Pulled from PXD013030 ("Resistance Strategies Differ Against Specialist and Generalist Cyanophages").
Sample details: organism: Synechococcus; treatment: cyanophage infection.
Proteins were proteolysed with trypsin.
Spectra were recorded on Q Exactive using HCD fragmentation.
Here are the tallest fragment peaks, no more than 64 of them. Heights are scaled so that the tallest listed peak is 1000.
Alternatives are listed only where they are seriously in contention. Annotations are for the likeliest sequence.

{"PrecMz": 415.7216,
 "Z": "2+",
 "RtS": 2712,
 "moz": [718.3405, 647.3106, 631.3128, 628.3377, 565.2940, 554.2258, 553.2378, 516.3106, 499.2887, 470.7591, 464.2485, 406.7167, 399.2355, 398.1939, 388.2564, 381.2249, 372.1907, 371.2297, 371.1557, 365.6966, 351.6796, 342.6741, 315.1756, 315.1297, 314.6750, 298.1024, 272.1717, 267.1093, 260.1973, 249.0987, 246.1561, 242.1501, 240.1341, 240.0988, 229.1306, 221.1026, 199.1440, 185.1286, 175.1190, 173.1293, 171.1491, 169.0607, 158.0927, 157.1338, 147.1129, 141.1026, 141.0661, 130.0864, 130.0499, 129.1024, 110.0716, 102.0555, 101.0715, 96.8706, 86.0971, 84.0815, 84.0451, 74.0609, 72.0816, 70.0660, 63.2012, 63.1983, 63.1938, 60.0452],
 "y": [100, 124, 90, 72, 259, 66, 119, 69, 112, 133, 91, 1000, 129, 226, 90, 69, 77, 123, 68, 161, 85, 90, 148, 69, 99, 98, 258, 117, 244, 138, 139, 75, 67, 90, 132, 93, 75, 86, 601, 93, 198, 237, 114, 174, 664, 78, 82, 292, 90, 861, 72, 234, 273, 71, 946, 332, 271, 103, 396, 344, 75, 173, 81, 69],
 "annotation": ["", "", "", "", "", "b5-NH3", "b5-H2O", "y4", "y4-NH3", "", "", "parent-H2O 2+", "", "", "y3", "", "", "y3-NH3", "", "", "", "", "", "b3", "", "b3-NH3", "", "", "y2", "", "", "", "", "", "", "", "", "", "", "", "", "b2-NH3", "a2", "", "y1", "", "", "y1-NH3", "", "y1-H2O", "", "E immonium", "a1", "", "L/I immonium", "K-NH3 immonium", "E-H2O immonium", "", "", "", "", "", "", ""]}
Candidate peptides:
  QGEQQLK (secure)
Molecular formula: C34H59N11O13
Calculated monoisotopic mass: 829.4294 Da
Cleavages seen: 4 of 6
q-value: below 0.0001
Order not shown by the fragments: Q1-E3